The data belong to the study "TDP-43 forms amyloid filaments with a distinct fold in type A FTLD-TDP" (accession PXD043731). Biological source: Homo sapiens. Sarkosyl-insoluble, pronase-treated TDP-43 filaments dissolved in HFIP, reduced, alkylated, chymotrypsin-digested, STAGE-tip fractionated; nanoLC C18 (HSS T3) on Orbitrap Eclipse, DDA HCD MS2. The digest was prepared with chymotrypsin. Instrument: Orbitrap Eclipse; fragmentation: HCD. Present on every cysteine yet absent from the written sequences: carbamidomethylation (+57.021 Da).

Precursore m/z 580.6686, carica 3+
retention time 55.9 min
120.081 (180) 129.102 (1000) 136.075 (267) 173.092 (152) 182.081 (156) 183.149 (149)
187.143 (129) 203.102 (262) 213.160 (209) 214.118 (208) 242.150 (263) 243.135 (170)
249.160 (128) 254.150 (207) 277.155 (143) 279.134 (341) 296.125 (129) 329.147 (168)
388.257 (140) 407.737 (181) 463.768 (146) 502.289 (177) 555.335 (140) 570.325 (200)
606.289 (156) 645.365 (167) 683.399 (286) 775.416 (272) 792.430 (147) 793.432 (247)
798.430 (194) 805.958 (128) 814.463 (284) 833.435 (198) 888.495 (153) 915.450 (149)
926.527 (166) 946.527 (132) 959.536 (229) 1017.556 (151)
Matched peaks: 242.150 y_2-H2O, 243.135 y_2-NH3, 277.155 b_5-NH3 2+, 329.147 internal-NVD, 388.257 y_3, 407.737 y_7 2+, 463.768 b_8 2+, 570.325 b_5, 683.399 b_6, 814.463 y_7, 926.527 b_8
Putative IDs:
* KNVDILKDPETVKQL | 90%
Precursor mass error: +0.6 ppm; Intensity explained: 26%; Bonds covered: 4 of 14; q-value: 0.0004; Protein's organism: Homo sapiens; Neutral mass: 1738.984 Da; Cleavage: one end was not made by the enzyme; Residues whose order the peaks leave open: K1-I5, K7-D8, P9-V12, K13-L15